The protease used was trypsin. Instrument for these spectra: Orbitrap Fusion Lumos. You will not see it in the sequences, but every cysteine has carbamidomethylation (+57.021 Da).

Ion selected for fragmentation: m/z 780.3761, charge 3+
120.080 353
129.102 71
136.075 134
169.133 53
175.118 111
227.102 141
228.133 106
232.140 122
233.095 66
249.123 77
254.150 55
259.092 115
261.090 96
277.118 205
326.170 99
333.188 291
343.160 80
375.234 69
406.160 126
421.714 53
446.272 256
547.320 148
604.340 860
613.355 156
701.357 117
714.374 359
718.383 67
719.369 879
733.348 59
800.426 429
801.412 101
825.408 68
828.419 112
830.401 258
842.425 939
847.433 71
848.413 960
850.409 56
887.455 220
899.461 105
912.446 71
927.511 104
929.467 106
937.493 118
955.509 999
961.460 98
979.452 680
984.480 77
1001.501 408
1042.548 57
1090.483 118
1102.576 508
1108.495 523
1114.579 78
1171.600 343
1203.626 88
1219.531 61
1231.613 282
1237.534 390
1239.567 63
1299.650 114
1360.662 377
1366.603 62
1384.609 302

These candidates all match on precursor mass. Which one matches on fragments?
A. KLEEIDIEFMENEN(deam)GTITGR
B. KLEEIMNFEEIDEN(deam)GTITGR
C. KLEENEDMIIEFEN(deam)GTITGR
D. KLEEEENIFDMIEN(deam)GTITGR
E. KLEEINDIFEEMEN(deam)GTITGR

Candidate E. Matching b and y ions: 9 for A, 9 for B, 8 for C, 8 for D and 19 for E.

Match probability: 0.99
What each peak is:
y1	175.118
y2	232.140
y3	333.188
y4	446.272
y5	547.320
y6	604.340
y7	719.369
y8	848.413
y9	979.452
y10	1108.495
y11	1237.534
y12	1384.609
b5	613.355
b7	842.425
b7++	421.714
b8	955.509
b9	1102.576
b10	1231.613
b11	1360.662
y7-H2O	701.357
y8-H2O	830.401
y10-H2O	1090.483
y11-H2O	1219.531
y12-H2O	1366.603
b8-H2O	937.493
a8	927.511
a10	1203.626
int IN	228.133
int EM-CO	233.095
int FE-CO	249.123
int EE	259.092
int EM	261.090
int FE	277.118
int IND	343.160
int FEE	406.160
imm(F)	120.080